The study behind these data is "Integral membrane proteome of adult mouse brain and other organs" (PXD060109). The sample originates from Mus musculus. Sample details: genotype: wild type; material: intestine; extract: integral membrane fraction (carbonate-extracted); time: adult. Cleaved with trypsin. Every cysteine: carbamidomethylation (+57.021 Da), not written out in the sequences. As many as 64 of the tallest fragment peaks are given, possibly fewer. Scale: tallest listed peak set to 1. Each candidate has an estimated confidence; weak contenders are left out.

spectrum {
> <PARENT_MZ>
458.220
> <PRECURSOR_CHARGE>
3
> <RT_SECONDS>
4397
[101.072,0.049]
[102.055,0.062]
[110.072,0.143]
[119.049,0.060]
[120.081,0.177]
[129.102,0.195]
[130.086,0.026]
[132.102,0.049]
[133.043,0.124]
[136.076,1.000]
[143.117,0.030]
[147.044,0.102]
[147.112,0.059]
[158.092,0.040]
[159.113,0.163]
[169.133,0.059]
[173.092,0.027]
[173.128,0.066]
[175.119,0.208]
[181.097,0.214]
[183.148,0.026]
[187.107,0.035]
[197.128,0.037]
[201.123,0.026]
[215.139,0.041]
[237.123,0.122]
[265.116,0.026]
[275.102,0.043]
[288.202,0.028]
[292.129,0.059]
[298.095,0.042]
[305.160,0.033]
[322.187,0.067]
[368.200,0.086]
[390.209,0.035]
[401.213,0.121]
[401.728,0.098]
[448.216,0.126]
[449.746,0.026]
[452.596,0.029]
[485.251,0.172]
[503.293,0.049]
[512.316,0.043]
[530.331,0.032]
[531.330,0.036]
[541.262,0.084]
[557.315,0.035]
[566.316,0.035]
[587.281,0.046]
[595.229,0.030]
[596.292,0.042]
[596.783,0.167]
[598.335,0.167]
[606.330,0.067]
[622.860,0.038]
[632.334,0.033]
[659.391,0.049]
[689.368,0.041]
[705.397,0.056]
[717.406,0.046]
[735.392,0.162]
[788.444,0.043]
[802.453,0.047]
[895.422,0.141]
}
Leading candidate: YQSVCHLYFR - firm, 99%
Modified residues: only the fixed ones | Monoisotopic mass: 1371.6394 Da | Explained intensity: 59% | Bonds covered: 7 of 9 | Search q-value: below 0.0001 | Observed mass: 1371.638 Da | Order not shown by the fragments: Y1-Q2, S3-V4
Matched peaks:
* 101.072 = Imm-Q
* 110.072 = Imm-H
* 120.081 = Imm-F
* 133.043 = Imm-C(cam)
* 136.076 = Imm-Y
* 158.092 = y1-NH3
* 159.113 = internal SV-CO
* 175.119 = y1
* 187.107 = internal SV
* 275.102 = b2-NH3
* 292.129 = b2
* 298.095 = internal CH
* 305.160 = y2-NH3
* 322.187 = y2
* 368.200 = y5^2
* 448.216 = y6^2
* 485.251 = y3
* 541.262 = y8^2
* 596.292 = y9-H2O^2
* 596.783 = y9-NH3^2
* 598.335 = y4
* 735.392 = y5
* 895.422 = y6
Likely also present: LRELFEADPER (3+), giving y3 401.213, b4 512.316, y5 587.281, b5 659.391